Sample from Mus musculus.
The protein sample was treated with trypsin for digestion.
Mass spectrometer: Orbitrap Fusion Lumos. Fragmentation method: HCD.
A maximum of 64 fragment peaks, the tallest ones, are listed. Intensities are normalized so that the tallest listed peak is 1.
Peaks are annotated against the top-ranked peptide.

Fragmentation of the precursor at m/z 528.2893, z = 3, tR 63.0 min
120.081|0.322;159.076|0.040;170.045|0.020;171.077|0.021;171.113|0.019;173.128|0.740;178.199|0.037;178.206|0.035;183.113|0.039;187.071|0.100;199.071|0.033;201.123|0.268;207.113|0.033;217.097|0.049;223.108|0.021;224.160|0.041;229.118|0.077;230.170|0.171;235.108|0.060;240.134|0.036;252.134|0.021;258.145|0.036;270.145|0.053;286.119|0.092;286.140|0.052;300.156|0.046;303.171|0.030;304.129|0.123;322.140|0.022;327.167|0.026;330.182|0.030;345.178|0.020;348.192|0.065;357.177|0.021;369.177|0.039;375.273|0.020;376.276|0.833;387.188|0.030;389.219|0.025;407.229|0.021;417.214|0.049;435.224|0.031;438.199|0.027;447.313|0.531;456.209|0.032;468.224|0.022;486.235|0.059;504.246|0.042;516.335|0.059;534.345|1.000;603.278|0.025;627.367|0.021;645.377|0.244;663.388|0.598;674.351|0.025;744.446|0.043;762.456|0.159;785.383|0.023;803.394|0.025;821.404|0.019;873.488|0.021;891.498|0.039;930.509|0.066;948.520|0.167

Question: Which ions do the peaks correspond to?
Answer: y1 (376.276) | y2 (447.313) | y2^2+ (224.160) | y3 (534.345) | y4 (663.388) | y5 (762.456) | y6 (891.498) | y7 (948.520) | b2 (201.123) | b3 (348.192) | b4 (435.224) | b8 (821.404) | y3-18 (516.335) | y4-18 (645.377) | y5-18 (744.446) | y6-18 (873.488) | y7-18 (930.509) | b2-18 (183.113) | b3-18 (330.182) | b4-18 (417.214) | b5-18 (504.246) | b7-18 (674.351) | b8-18 (803.394) | a2 (173.128) | a4 (407.229) | SA internal (159.076) | IG internal (171.113) | GE internal (187.071) | FS-28 internal (207.113) | FS-18 internal (217.097) | EV internal (229.118) | FS internal (235.108) | SIG-18 internal (240.134) | SIG internal (258.145) | GEV internal (286.140) | IGE internal (300.156) | FSS-18 internal (304.129) | FSS internal (322.140) | SSIG internal (345.178) | SIGE internal (387.188) | immonium F (120.081) | tag ion (230.170)

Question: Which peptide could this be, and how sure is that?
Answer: SLFSSIGEVESAK[TMT6plex], probability 0.99

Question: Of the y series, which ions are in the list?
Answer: y1, y2, y3, y4, y5, y6 and y7.

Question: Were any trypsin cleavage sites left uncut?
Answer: No.